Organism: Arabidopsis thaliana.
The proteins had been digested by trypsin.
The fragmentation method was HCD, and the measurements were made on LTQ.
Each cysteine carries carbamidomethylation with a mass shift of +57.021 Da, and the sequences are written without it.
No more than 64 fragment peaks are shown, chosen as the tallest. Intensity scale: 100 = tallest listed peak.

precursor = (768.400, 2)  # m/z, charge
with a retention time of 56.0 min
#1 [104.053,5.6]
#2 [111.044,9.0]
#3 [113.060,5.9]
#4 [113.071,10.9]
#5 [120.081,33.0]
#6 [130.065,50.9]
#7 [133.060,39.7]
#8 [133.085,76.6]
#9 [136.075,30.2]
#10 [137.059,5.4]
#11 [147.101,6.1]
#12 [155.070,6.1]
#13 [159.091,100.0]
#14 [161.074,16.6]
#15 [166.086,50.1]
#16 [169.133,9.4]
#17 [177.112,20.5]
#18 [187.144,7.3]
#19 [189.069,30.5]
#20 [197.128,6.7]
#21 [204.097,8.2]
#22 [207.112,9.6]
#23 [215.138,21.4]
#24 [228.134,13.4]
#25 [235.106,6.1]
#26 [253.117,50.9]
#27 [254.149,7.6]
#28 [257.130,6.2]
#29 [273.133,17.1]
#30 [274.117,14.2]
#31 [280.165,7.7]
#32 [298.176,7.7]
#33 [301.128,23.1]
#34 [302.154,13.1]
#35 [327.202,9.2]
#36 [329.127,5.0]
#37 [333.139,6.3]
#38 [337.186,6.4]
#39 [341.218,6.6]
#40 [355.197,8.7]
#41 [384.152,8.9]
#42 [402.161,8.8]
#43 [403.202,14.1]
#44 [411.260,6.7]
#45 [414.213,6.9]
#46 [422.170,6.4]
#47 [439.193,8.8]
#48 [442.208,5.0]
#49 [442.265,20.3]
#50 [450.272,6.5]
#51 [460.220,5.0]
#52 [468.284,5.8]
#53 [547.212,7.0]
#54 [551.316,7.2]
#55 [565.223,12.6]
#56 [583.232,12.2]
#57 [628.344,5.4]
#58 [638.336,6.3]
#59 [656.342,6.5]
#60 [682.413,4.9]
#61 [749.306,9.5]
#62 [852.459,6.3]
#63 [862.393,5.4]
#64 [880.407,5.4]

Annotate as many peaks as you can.
y1 +F = 166.09 | y2 +S = 253.12 | y3 +W = 439.19 | b2 +GM = 189.07 | b3 +L = 302.15 | b4 +T = 403.20 | b5 +G = 460.22 | b7 +PV = 656.34 | y2-H2O = 235.11 | b5-H2O = 442.21 | b7-H2O = 638.34 | b9-H2O = 852.46 | a2 = 161.07 | a7 = 628.34 | internal-GPV = 254.15 | internal-PVT-H2O = 280.17 | internal-PVT = 298.18 | internal-ILN = 341.22 | internal-TGPV = 355.20 | internal-PVTI = 411.26 | internal-LNW = 414.21 | internal-TILN = 442.27 | immonium M = 104.05 | immonium F = 120.08 | immonium W = 159.09

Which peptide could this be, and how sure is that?
GMLTGPVTILNWSF (near certain)

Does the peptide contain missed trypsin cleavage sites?
No missed cleavages.

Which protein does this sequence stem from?
5-methyltetrahydropteroyltriglutamate--homocysteine methyltransferase 1 (MS1, O50008), residues 556 to 569; it is shared, with other genes numbering 9.